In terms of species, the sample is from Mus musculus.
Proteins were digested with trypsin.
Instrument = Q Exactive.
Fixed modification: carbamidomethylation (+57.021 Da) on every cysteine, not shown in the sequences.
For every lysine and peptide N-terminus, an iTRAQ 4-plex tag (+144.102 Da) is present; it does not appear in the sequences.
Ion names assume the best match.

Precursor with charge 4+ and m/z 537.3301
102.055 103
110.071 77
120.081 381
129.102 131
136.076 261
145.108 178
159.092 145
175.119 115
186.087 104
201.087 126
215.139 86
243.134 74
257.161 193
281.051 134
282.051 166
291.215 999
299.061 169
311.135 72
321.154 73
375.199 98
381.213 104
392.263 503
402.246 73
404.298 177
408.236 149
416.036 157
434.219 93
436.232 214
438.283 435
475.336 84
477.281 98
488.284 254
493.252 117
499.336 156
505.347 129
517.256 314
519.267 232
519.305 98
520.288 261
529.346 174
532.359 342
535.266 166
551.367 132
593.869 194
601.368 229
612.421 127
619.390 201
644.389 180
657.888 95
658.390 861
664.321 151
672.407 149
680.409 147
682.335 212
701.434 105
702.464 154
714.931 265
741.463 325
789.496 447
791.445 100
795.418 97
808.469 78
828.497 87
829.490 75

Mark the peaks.
102.055 = imm E, 145.108 = whole tag, 291.215 = y1, 375.199 = b2, 392.263 = y2, 488.284 = b3, 505.347 = y3, 529.346 = b7++, 593.869 = b8++, 601.368 = b4, 619.390 = y4, 658.390 = b9++, 672.407 = b5, 701.434 = y5-NH3, 714.931 = b10++

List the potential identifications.
ETILALKEEIVNLTK
Probability correct: 99%

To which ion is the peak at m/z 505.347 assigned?
m/z 505.347 is due to y3, that is, the last 3 residues (LTK), charge 1+.

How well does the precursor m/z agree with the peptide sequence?
A theoretical m/z of 537.3319 puts the error at -3.4 ppm.